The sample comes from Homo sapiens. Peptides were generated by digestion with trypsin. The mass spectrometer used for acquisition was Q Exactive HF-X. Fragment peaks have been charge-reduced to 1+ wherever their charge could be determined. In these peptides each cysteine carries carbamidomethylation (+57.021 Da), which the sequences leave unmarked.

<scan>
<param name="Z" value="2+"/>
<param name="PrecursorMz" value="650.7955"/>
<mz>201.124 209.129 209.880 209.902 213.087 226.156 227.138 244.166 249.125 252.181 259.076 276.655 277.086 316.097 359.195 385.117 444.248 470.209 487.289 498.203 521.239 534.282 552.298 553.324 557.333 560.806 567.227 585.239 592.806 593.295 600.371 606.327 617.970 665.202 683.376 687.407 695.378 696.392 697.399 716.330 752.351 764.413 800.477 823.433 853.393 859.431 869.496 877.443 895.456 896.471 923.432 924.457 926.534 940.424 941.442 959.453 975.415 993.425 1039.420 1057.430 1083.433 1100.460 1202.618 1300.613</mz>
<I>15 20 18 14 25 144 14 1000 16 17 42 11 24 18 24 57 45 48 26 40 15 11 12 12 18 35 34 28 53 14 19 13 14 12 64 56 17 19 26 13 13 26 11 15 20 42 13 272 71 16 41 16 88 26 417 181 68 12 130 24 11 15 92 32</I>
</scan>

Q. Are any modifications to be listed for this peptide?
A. Yes, the peptide bears oxidation on M2 and phosphorylation on S4.

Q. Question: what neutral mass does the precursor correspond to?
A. A neutral mass of 1299.576 Da follows from (m/z − 1.00728) × 2.

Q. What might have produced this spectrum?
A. EM[Oxidation]GS[Phospho]LSIKDPK (confidence 99%)

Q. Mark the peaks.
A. 201.124 internal LS, 213.087 b2-CH4SO+, 226.156 y2-H2O+, 227.138 y2-NH3+, 244.166 y2+, 259.076 b2-H2O+, 277.086 b2+, 316.097 b3-H2O+, 359.195 y3+, 444.248 internal SIKD, 487.289 y4+, 600.371 y5+, 687.407 y6+, 716.330 b7-H3PO4+, 926.534 y9-H3PO4+, 959.453 b9-H3PO4+, 993.425 b9-CH4SO+, 1039.420 b9-H2O+, 1057.430 b9+

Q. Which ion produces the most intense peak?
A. That peak, m/z 244.166, is y2+: the last 2 residues (PK), charge 1+.

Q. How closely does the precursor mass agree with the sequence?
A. Theoretical m/z = 650.7964, thus error = -1.3 ppm.

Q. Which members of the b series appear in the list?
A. b2 and b9.